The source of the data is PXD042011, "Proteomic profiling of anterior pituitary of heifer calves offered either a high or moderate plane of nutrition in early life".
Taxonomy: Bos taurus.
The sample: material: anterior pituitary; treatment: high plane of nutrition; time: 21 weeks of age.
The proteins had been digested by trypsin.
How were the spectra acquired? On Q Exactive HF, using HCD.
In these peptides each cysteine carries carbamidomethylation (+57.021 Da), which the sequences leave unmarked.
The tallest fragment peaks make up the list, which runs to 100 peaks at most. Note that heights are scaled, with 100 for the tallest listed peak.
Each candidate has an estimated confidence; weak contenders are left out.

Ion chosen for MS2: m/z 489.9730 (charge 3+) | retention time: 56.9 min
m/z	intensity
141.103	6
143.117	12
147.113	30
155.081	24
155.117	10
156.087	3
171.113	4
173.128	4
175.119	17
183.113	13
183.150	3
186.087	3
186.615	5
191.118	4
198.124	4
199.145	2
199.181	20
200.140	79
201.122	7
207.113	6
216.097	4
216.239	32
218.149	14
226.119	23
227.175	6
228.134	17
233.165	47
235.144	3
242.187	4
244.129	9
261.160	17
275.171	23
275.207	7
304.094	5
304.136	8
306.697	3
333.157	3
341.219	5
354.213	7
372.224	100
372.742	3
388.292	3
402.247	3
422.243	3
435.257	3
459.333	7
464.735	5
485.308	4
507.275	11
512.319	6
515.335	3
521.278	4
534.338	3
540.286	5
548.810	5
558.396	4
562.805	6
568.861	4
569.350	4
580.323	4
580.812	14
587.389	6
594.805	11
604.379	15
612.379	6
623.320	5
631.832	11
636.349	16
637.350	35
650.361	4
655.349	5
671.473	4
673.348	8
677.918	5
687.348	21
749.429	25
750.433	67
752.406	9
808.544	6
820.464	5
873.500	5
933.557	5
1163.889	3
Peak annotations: 147.113 -> y1 +K, 275.207 -> y2 +K, 388.292 -> y3 +L, 459.333 -> y4 +A, 558.396 -> y5 +V, 808.544 -> y7 +HL, 568.861 -> y11^2, 604.379 -> y12^2 +A, 677.918 -> y13^2 +F, 261.160 -> b2 +LF, 233.165 -> a2
Candidate: LFAGASLHLVALKK 99%
Molecular formula: C70H118N18O16
Error: -0.1 ppm
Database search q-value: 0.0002
Taxon: Bos taurus
Measured neutral mass: 1466.897 Da
Residues whose order the peaks leave open: G4-L7, H8-L9